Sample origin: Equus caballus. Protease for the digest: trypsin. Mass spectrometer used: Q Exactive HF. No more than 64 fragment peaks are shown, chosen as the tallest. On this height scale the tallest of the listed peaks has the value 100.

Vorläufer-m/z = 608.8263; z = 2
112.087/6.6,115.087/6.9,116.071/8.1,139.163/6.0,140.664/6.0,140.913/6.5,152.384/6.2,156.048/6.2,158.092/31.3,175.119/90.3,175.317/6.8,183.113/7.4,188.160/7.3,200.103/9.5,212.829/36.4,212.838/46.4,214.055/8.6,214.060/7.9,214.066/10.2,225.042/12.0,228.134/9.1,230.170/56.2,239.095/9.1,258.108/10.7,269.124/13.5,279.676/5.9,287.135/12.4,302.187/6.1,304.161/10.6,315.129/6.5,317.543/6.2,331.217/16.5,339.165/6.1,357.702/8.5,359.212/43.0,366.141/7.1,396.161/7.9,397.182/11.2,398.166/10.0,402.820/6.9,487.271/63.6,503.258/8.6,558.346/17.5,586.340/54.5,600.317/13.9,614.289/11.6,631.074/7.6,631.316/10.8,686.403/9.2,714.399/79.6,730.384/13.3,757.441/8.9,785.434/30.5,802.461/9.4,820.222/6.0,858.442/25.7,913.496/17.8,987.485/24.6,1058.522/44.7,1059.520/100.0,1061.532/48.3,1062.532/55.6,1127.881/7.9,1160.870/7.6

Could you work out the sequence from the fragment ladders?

From precursor m/z 608.8263 and charge 2+, the neutral mass comes to 1215.638 Da.

We read the y series from the C-terminus, starting from water plus a proton (19.018):
y1 175.119: +156.101 = R
y2 304.161: +129.042 = E
y4 503.258: +199.097 = possibly A + Q (order not shown)
y5 631.316: +128.058 = Q
y6 730.384: +99.068 = V
y7 858.442: +128.058 = Q
From the end of the y ladder to the whole peptide (MH+): 358.20 = E with the terminal +229.16

b ladder from the N-terminus, baseline proton = 1.007:
b1 359.212: +358.205 = E with the terminal +229.16
b2 487.271: +128.059 = Q
b3 586.340: +99.069 = V
b4 714.399: +128.059 = Q
b5 785.434: +71.035 = A
b6 913.496: +128.062 = Q
Delta mass, final b ion to full peptide (MH+ minus water): 285.14 = possibly E + R, or V + W (order not shown)

The matching sequence is (tmt)-EQVQAQER, which has a calculated mass of 1215.641 Da.

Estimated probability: 99%
Peak labels: 112.09 [imm R-NH3], 158.09 [y1-NH3], 175.12 [y1], 200.10 [internal-QA], 228.13 [internal-QV], 230.17 [intact tag], 258.11 [internal-QE], 287.14 [y2-NH3], 304.16 [y2], 331.22 [a1], 359.21 [b1], 487.27 [b2], 503.26 [y4], 558.35 [a3], 586.34 [b3], 600.32 [p-NH3++], 614.29 [y5-NH3], 631.32 [y5], 686.40 [a4], 714.40 [b4], 730.38 [y6], 757.44 [a5], 785.43 [b5], 858.44 [y7], 913.50 [b6]